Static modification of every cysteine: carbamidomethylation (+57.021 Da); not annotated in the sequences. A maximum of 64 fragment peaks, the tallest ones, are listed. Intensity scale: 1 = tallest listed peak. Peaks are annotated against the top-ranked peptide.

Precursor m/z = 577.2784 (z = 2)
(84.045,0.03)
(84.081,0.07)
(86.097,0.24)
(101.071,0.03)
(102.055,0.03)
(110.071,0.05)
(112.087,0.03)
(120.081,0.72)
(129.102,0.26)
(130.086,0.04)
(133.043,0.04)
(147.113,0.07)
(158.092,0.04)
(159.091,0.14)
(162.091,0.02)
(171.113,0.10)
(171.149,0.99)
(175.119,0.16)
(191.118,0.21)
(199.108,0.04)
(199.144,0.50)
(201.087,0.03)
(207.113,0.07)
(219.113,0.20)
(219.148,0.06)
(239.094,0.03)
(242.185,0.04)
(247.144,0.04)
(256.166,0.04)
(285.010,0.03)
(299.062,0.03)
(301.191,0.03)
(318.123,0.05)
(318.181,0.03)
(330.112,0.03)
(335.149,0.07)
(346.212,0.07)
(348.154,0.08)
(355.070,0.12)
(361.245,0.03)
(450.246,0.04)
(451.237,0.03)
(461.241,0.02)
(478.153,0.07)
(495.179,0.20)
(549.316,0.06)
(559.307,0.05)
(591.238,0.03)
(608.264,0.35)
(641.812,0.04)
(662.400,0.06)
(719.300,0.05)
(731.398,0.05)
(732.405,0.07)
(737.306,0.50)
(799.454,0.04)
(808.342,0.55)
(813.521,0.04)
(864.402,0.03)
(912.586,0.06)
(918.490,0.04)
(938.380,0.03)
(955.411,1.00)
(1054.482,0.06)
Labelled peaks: 175.12 (y1 +R), 335.15 (y2 +C), 495.18 (y3 +C), 608.26 (y4 +L), 737.31 (y5 +E), 808.34 (y6 +A), 955.41 (y7 +F), 1054.48 (y8 +V), 199.14 (b2 +VV), 346.21 (b3 +F), 158.09 (y1-17), 318.12 (y2-17), 478.15 (y3-17), 591.24 (y4-17), 719.30 (y5-18), 938.38 (y7-17), 171.15 (a2), 191.12 (int(FA-28)), 201.09 (int(AE)), 219.11 (int(FA)), 219.15 (int(VF-28)), 247.14 (int(VF)), 318.18 (int(VFA)), 348.15 (int(FAE)), 461.24 (int(FAEL)), 84.05 (immonium E-18), 86.10 (immonium L/I), 102.06 (immonium E), 112.09 (immonium R-17), 120.08 (immonium F), 133.04 (immonium C(cam))
Ranking:
1) VVFAELCCR, probability 99%
Molecular formula: C49H80N14O14S2; Error: +0.2 ppm; Cleavages seen: 8 of 8; Observed mass: 1152.542 Da; Order not shown by the fragments: none

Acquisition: This one is from Xenopus tropicalis. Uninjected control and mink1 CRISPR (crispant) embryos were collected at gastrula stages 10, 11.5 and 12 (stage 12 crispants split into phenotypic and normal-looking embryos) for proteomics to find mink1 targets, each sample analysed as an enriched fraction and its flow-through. Recorded for this sample: material: whole embryo lysate, soluble fraction; genotype: mink1 crispant; treatment: Cas9 with mink1 sgRNA injection; time: stage 10. MS used: LTQ Orbitrap Elite.